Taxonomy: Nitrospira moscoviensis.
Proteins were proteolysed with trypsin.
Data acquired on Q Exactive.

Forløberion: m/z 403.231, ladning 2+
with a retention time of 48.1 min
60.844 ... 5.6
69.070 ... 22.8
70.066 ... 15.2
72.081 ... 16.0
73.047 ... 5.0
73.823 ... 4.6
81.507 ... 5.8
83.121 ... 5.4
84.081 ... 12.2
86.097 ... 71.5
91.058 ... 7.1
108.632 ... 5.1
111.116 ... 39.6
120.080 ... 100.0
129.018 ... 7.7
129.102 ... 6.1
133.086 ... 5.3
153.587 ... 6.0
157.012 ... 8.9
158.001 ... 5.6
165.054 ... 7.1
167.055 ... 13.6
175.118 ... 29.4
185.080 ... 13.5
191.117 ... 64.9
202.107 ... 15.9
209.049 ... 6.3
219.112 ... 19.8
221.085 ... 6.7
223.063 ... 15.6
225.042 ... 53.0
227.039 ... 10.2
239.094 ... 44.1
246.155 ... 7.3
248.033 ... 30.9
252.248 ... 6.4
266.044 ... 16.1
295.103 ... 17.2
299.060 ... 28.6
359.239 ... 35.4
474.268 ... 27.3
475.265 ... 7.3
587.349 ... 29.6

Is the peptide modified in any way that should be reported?
No, none.

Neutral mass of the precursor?
Computed: 804.447 Da. Method: (m/z − 1.00728) × 2.

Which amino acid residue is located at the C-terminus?
R, that is, arginine.

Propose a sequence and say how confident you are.
AFLDIAR [99%]

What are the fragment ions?
- imm F, 120.080
- imm L/I, 86.097
- a2, 191.117
- y3, 359.239
- y5, 587.349
- y1, 175.118
- y4, 474.268
- b2, 219.112
- y2, 246.155

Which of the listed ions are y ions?
y1, y2, y3, y4 and y5.

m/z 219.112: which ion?
The ion observed at m/z 219.112 is b2. It represents the first 2 residues (AF), charge 1+.

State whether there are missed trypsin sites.
Missed sites: 0.

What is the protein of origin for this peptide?
tRNA(Ile)-lysidine synthase (tilS, A0A0K2GB77), residues 127 to 133.